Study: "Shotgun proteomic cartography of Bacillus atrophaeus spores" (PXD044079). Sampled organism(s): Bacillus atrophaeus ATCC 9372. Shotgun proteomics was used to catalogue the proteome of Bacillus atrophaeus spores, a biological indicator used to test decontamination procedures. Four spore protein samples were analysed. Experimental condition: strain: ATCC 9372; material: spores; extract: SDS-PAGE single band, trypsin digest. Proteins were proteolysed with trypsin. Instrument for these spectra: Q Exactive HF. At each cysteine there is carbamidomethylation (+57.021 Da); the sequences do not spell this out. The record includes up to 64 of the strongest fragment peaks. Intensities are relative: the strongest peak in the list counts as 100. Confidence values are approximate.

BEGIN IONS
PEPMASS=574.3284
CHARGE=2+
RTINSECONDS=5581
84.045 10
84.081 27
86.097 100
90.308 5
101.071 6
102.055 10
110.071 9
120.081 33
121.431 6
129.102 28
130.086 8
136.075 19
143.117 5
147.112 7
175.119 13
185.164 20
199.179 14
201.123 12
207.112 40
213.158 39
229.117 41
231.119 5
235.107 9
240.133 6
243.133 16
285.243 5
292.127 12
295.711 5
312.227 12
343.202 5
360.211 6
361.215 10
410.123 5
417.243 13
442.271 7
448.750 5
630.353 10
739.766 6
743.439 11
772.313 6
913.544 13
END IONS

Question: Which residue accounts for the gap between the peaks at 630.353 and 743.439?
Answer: The peaks are 113.086 apart, matching leucine or isoleucine (L/I) with residue mass 113.084.

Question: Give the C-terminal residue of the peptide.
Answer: The residue is lysine (K).

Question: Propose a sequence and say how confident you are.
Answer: {"SFGLLNVAAAGK": "99%"}

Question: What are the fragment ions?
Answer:
147.11	y1
417.24	y5
630.35	y7
743.44	y8
913.54	y10
235.11	b2
292.13	b3
129.10	y1-H2O
130.09	y1-NH3
207.11	a2
84.08	immonium K-NH3
86.10	immonium L/I
120.08	immonium F

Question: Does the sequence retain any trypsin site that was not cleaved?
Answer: Zero.